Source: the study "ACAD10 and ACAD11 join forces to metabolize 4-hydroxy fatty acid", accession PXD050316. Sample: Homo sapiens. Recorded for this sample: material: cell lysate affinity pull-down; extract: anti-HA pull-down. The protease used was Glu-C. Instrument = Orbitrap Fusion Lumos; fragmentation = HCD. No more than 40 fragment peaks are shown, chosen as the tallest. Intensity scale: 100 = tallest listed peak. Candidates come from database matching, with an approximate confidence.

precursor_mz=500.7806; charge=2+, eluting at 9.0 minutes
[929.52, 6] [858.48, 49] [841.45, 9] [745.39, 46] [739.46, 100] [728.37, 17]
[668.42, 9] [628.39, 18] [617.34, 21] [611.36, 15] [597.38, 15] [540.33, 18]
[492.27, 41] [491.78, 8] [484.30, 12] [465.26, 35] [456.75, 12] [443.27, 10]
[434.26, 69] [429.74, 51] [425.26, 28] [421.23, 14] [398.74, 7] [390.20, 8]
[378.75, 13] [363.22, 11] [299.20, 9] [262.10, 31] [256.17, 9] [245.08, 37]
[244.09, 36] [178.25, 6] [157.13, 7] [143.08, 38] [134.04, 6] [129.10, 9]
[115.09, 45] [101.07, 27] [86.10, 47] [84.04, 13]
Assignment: AALQRAKQD - near certain, 99%
Mods: none | Explained intensity: 88% | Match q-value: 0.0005 | Protein match: Keratin, type II cytoskeletal 8 (KRT8, P05787) | Residues: 358-366 | Observed mass: 999.547 Da | Cleavage: one end was not made by the enzyme
Annotated peaks: b7 at 739.46, b8²⁺ at 434.26, y7²⁺ at 429.74, y7 at 858.48, immonium L/I at 86.10, y6 at 745.39, a2 at 115.09, p-NH3²⁺ at 492.27, b2 at 143.08, y2-NH3 at 245.08, y2-H2O at 244.09, y8²⁺ at 465.26, y2 at 262.10, b8-H2O²⁺ at 425.26, immonium Q at 101.07, y5 at 617.34, b5 at 540.33, y6-NH3 at 728.37, b6 at 611.36, y7-NH3²⁺ at 421.23, immonium Q-NH3 at 84.04, int QRAK at 484.30, y8-NH3²⁺ at 456.75, y7-NH3 at 841.45, b3 at 256.17, y3 at 390.20, p-H2O²⁺ at 491.78, y1 at 134.04, y8 at 929.52